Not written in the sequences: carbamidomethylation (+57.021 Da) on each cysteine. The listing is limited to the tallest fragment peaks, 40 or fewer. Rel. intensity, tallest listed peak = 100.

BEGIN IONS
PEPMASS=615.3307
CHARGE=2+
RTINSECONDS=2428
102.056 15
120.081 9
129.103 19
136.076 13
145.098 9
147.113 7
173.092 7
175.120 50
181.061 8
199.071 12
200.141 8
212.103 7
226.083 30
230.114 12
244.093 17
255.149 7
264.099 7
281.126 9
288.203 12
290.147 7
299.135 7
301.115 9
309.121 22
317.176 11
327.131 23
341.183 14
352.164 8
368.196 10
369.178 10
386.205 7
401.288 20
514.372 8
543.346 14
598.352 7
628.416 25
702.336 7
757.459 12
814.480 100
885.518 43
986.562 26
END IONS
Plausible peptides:
1. ENTAGENILIR | 0.99
Mods: none; Elemental formula: C51H88N16O19; Theoretical neutral mass: 1228.6412 Da; Precursor mass error: +4.6 ppm; Cleavages seen: 9 of 10; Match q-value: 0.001; Protein: Selenium metabolism protein YedF (HMPREF9195_00115, A0AA87TG10); Position in protein: 24-34; Precursor neutral mass: 1228.647 Da; Cleavage: one end was not made by the enzyme; Residues the ladder does not order: E1-N2
What each peak is: a1 102.056 | int TA-CO 145.098 | int TA 173.092 | y1 175.120 | int TAG-H2O 212.103 | b2-H2O 226.083 | int TAG 230.114 | b2 244.093 | y2 288.203 | int GEN 301.115 | b3-H2O 327.131 | y3 401.288 | y4 514.372 | y5 628.416 | y6 757.459 | y7 814.480 | y8 885.518 | y9 986.562

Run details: The sample: organism: Treponema sp. T19; material: cell pellet. Proteolysis: trypsin. Spectra from Q Exactive.